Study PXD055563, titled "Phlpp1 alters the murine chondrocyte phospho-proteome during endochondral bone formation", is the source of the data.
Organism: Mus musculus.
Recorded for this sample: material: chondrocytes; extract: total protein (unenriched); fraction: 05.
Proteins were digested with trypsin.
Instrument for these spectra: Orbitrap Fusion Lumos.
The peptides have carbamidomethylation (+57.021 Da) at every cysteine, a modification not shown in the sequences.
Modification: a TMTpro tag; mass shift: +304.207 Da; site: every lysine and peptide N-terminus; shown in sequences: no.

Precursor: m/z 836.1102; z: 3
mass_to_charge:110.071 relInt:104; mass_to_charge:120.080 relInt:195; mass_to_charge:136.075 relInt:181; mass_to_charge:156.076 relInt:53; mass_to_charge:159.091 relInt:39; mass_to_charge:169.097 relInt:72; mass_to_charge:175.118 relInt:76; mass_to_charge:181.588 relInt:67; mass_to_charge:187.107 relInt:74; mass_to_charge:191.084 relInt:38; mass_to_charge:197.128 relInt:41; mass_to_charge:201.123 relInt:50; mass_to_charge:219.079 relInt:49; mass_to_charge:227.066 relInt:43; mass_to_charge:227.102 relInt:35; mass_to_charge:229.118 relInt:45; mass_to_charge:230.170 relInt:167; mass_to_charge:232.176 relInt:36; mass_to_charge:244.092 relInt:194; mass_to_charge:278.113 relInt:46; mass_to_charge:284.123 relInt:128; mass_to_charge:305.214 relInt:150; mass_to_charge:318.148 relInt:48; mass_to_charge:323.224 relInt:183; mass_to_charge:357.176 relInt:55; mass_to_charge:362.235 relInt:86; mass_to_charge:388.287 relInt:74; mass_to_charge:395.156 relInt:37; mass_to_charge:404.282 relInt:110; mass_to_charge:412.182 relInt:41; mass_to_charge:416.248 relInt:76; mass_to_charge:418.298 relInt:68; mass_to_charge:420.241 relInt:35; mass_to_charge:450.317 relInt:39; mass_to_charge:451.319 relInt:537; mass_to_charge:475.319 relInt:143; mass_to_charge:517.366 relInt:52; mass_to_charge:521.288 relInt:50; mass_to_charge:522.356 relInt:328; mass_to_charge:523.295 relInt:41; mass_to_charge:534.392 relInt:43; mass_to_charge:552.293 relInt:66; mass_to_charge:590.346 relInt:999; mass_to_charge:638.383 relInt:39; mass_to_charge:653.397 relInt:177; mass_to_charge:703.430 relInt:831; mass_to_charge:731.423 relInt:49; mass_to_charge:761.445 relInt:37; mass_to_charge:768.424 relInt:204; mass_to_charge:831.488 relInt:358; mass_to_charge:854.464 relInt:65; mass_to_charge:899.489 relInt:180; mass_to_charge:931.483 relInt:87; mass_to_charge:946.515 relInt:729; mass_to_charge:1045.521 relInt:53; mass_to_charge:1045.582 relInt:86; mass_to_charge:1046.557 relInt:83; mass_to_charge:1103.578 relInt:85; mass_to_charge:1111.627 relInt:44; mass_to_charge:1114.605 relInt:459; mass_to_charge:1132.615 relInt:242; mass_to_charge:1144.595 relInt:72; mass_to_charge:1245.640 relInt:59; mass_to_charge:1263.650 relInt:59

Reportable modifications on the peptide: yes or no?
None.

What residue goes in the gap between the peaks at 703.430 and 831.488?
Gap of 128.058 observed, consistent with residue mass 128.059 for glutamine (Q).

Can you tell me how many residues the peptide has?
Length: 17 residues.

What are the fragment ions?
451.32  y(1)
522.36  y(2)
653.40  y(3)
768.42  y(4)
931.48  y(5)
1045.52  y(6)
1144.60  y(7)
362.24  b(1)
475.32  b(2)
590.35  b(3)
703.43  b(4)
831.49  b(5)
946.52  b(6)
1045.58  b(7)
1132.62  b(8)
1263.65  b(9)
1114.61  b(8)-H2O
1245.64  b(9)-H2O
169.10  internal VS-H2O
187.11  internal VS
191.08  internal SM-CO
201.12  internal ID-CO
219.08  internal SM
229.12  internal ID
244.09  internal QD
278.11  internal NY
318.15  internal VSM
357.18  internal DIQ
136.08  imm Y
305.21  cleaved tag

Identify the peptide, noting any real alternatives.
GIDIQDVSMVVNYDMAK
ID confidence: very strong
Lower-ranked matches: nothing close